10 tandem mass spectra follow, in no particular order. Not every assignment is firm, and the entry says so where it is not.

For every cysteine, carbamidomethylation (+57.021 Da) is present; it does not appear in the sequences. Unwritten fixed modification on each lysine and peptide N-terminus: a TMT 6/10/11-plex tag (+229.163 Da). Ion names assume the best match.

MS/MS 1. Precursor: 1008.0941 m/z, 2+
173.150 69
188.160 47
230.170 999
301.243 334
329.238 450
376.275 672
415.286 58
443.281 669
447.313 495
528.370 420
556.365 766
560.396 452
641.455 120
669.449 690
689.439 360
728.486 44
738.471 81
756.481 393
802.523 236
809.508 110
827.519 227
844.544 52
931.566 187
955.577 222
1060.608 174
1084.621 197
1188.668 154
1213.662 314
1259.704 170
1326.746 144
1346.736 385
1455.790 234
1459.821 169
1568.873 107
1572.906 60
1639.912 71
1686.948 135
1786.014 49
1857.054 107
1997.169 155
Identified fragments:
mz,ion
230.170,whole tag
301.243,a1
329.238,b1
376.275,y1
415.286,a2
443.281,b2
447.313,y2
528.370,a3
556.365,b3
560.396,y3
641.455,a4
669.449,b4
689.439,y4
728.486,a5
738.471,b5-18
756.481,b5
802.523,y5
809.508,b6-18
827.519,b6
931.566,y6
955.577,b7
1060.608,y7
1084.621,b8
1188.668,y8
1213.662,b9
1259.704,y9
1326.746,b10
1346.736,y10
1455.790,b11
1459.821,y11
1568.873,b12
1572.906,y12
1639.912,b13
1686.948,y13
ID: VNLLSAQEEIELAK (confidence 0.99)

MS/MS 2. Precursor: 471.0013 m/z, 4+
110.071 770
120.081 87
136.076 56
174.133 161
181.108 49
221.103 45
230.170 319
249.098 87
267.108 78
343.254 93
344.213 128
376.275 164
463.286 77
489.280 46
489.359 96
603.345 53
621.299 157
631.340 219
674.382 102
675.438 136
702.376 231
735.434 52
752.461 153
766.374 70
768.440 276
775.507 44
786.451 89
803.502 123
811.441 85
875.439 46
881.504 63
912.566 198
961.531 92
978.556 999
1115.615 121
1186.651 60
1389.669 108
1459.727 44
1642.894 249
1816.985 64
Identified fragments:
mz,ion
110.071,Imm-H
120.081,Imm-F
136.076,Imm-Y
230.170,whole tag
344.213,b1
376.275,y1
463.286,a2
631.340,b4-64
702.376,b5-64
735.434,y4-17
752.461,y4
766.374,b5
881.504,y5
961.531,y6-17
978.556,y6
1115.615,y7
1186.651,y8
ID: NFGM[Oxidation]AHPEGYRK (confidence 0.50); else NFGMSHPEGYRK (confidence 0.45)
Different peptides fit this precursor.

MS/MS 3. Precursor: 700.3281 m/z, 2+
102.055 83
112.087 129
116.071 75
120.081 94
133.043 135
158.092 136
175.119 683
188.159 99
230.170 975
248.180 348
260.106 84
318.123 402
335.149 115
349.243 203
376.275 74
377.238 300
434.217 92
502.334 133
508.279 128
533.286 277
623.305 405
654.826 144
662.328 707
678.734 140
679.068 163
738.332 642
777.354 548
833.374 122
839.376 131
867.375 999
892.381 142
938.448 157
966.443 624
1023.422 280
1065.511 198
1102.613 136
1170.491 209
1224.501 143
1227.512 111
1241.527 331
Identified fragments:
mz,ion
102.055,Imm-E
112.087,Imm-R-17
120.081,Imm-F
133.043,Imm-C(cam)
158.092,y1-17
175.119,y1
230.170,whole tag
260.106,internal-VC
318.123,y2-17
335.149,y2
349.243,a1
377.238,b1
434.217,y3
508.279,b2
533.286,y4
623.305,b3
662.328,y5
738.332,b4
777.354,y6
839.376,a5
867.375,b5
892.381,y7
938.448,a6
966.443,b6
1023.422,y8
1065.511,b7
ID: FMDDEVVCR (confidence 0.99)

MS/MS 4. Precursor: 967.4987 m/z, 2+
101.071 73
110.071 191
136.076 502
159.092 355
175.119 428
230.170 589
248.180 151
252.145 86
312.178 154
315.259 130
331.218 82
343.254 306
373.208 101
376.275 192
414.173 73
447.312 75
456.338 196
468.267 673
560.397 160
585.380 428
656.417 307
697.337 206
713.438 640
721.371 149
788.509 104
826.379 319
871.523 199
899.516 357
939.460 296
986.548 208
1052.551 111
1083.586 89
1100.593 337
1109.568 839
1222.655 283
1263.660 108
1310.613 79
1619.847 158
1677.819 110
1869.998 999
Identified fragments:
mz,ion
136.076,Imm-Y
230.170,whole tag
331.218,b1
376.275,y1
447.312,y2
560.397,y3
721.371,b5
788.509,y5
1310.613,b10-64
ID: TAGFDM[Oxidation]YDLDLAK (confidence 0.90)

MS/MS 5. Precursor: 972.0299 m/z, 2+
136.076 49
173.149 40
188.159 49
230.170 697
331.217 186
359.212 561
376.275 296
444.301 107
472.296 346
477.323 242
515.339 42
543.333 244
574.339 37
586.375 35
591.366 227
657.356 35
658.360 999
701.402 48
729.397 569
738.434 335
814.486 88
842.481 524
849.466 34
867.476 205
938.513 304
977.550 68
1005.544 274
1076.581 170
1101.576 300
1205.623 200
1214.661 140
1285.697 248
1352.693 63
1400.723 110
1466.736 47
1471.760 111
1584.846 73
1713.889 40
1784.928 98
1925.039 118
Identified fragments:
mz,ion
136.076,Imm-Y
230.170,whole tag
331.217,a1
359.212,b1
376.275,y1
444.301,a2
472.296,b2
477.323,y2
515.339,a3
543.333,b3
574.339,y3-17
591.366,y3
658.360,b4
701.402,a5
729.397,b5
738.434,y4
814.486,a6
842.481,b6
849.466,y5-18
867.476,y5
938.513,y6
977.550,a7
1005.544,b7
1076.581,b8
1101.576,y7
1205.623,b9
1214.661,y8
1285.697,y9
1352.693,b10
1400.723,y10
1466.736,b11
1471.760,y11
1584.846,y12
ID: ELADALYAEFNTK (confidence 0.99)

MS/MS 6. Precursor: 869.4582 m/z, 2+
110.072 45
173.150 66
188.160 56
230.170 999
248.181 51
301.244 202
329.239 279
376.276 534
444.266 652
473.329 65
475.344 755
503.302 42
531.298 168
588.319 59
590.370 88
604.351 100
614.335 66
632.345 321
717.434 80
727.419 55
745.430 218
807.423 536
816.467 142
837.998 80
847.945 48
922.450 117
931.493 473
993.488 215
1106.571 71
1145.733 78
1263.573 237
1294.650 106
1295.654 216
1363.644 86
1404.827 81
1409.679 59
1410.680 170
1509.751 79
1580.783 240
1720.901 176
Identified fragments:
mz,ion
230.170,whole tag
301.244,a1
329.239,b1
376.276,y1
444.266,b2
475.344,y2
503.302,a3
531.298,b3
590.370,y3
604.351,a4
614.335,b4-18
632.345,b4
717.434,a5
727.419,b5-18
745.430,b5
807.423,y5
816.467,b6
922.450,y6
931.493,b7
993.488,y7
1106.571,y8
1263.573,b10
1294.650,y10
1409.679,y11
ID: VDSTIADGCDVK (confidence 0.99)

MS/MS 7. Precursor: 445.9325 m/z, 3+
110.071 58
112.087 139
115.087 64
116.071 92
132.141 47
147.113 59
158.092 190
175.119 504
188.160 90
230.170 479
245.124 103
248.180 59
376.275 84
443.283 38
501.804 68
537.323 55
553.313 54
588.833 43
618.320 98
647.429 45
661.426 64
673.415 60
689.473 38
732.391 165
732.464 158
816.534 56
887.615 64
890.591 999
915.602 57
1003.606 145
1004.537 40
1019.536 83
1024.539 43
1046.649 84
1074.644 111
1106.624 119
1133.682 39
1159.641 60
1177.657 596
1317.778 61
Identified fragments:
mz,ion
112.087,Imm-R-17
158.092,y1-17
175.119,y1
230.170,whole tag
816.534,b4
915.602,b5
1046.649,b6
ID: KATGVMDR (confidence 0.98)

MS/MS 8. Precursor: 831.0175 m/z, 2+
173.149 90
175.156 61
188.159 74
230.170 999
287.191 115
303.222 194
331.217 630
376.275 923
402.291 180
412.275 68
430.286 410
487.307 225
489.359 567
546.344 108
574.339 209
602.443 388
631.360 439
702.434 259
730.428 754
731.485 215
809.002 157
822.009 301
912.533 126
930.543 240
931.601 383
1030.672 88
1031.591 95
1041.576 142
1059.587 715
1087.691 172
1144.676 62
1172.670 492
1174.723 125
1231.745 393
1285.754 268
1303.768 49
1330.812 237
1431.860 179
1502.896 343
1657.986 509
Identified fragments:
mz,ion
230.170,whole tag
303.222,a1
331.217,b1
376.275,y1
402.291,a2
412.275,b2-18
430.286,b2
487.307,b3
489.359,y2
546.344,a4
574.339,b4
602.443,y3
631.360,b5
702.434,a6
730.428,b6
731.485,y4
822.009,prec-18^2
912.533,b8-18
930.543,b8
931.601,y6
1030.672,y7
1031.591,a9
1041.576,b9-18
1059.587,b9
1087.691,y8
1144.676,a10
1172.670,b10
1174.723,y9
1231.745,y10
1285.754,b11
1330.812,y11
ID: TVGSGVVTEIIK (confidence 0.99)

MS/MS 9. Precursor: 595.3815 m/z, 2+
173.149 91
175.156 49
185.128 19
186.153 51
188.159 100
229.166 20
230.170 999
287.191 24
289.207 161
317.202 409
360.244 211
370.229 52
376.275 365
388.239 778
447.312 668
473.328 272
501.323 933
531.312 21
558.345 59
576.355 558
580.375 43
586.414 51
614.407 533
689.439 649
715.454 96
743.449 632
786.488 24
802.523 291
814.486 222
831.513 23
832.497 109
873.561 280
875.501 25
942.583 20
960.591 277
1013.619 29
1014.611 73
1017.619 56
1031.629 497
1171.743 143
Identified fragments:
mz,ion
185.128,internal-AI
230.170,whole tag
289.207,a1
317.202,b1
360.244,a2
370.229,b2-18
376.275,y1
388.239,b2
447.312,y2
473.328,a3
501.323,b3
558.345,y3-18
576.355,y3
586.414,a4
614.407,b4
689.439,y4
715.454,a5
743.449,b5
786.488,a6
802.523,y5
814.486,b6
873.561,y6
ID: SAIIEAK (confidence 0.99)

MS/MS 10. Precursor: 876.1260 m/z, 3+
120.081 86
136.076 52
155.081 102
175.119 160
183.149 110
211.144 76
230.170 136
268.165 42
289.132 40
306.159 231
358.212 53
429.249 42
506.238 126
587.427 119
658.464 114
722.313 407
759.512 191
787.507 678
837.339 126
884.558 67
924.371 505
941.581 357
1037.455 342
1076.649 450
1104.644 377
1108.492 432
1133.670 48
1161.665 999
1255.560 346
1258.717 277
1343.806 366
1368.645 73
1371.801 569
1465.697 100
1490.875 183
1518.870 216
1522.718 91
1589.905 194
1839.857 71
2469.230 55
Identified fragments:
mz,ion
120.081,Imm-F
136.076,Imm-Y
155.081,internal-PG
175.119,y1
183.149,internal-PL-28
211.144,internal-PL
230.170,whole tag
268.165,internal-GPL
289.132,y2-17
306.159,y2
358.212,internal-PLF
429.249,internal-PLFA
506.238,y4
587.427,b1
658.464,b2
722.313,y6
759.512,a3
787.507,b3
837.339,y7
884.558,b4
924.371,y8
941.581,b5
1037.455,y9
1076.649,a6
1104.644,b6
1108.492,y10
1133.670,a7
1161.665,b7
1255.560,y11
1258.717,b8
1343.806,a9
1368.645,y12
1371.801,b9
1465.697,y13
1490.875,a10
1518.870,b10
1522.718,y14
1589.905,b11
1839.857,y17
ID: KAEPGYGPLFAISDSEAEMR (confidence 0.99)

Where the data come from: The origin of the sample is Staphylococcus aureus. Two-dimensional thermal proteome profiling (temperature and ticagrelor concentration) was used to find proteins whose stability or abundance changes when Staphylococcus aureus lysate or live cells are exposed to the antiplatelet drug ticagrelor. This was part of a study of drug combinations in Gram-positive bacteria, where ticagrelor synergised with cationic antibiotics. The protease used was trypsin. Run on Q Exactive.